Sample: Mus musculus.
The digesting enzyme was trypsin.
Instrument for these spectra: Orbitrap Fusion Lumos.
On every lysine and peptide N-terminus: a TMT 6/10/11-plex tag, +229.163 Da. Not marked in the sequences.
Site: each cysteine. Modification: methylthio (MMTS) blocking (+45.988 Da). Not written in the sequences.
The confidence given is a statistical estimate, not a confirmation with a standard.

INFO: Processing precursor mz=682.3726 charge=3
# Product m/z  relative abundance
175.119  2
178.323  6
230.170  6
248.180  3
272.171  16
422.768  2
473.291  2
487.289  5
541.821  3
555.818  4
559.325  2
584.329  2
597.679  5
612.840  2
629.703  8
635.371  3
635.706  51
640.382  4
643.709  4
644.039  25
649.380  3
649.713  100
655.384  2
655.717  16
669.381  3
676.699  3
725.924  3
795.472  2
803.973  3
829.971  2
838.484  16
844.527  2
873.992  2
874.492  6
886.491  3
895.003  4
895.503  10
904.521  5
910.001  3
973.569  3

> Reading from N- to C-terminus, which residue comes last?
That is arginine (R).

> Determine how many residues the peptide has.
It contains 14 residues.

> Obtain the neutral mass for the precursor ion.
Applying (m/z − 1.00728) × 3 yields 2044.096 Da.

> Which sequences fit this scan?
GAKEEHGGLIRS[Phospho]PR, 99%

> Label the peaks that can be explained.
175.119 is y1, 272.171 is y2, 844.527 is b4, 422.768 is b4^2+, 973.569 is b5, 487.289 is b5^2+, 555.818 is b6^2+, 584.329 is b7^2+, 612.840 is b8^2+, 669.381 is b9^2+, 725.924 is b10^2+, 803.973 is b11^2+, 838.484 is b12-H3PO4^2+, 649.713 is prec-H3PO4^3+, 676.699 is prec-NH3^3+, 230.170 is tag ion

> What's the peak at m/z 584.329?
The peak at m/z 584.329 comes from b7^2+, that is, the first 7 residues (GAKEEHG), charge 2+.

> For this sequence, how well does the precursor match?
The theoretical value, m/z 682.3734, yields a relative error of -1.2 ppm.

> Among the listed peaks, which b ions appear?
b4, b5, b6, b7, b8, b9, b10 and b11.